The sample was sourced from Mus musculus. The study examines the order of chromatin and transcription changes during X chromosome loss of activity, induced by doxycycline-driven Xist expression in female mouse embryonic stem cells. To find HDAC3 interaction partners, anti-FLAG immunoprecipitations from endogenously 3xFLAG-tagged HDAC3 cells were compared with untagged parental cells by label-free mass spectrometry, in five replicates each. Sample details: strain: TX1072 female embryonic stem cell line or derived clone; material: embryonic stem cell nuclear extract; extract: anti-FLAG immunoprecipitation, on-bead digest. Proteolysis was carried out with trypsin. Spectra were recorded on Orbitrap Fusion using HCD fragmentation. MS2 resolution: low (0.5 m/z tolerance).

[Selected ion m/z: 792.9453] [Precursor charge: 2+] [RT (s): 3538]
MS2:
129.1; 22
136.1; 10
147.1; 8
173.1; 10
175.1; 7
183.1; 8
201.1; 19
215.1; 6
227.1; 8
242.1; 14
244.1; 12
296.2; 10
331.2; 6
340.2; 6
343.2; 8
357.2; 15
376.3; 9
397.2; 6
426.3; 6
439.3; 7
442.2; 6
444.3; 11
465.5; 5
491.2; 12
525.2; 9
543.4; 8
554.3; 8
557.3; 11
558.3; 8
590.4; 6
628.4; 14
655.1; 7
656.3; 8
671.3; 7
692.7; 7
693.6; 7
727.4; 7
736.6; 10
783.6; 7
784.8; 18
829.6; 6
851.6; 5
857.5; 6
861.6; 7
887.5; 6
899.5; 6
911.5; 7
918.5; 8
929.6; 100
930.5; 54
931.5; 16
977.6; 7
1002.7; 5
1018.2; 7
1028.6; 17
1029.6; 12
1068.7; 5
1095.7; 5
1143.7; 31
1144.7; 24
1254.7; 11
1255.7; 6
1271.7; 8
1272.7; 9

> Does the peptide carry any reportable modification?
No.

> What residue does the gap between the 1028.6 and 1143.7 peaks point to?
Spacing 115.1 -> aspartate (D), residue mass 115.0.

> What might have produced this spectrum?
LSLQDVPELVDTKK - secure, 99%

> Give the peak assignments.
m/z 129.1: y1-H2O
m/z 147.1: y1
m/z 173.1: a2
m/z 183.1: b2-H2O
m/z 201.1: b2
m/z 296.2: b3-H2O
m/z 376.3: y3
m/z 442.2: b4
m/z 465.5: y8²⁺
m/z 491.2: y4
m/z 557.3: b5
m/z 590.4: y5
m/z 628.4: a6
m/z 656.3: b6
m/z 727.4: y13-H2O²⁺
m/z 736.6: y13²⁺
m/z 911.5: y8-H2O
m/z 929.6: y8
m/z 930.5: y8+i
m/z 977.6: b9-H2O
m/z 1028.6: y9
m/z 1029.6: y9+i
m/z 1143.7: y10
m/z 1144.7: y10+i
m/z 1254.7: y11-NH3
m/z 1255.7: y11-NH3+i
m/z 1271.7: y11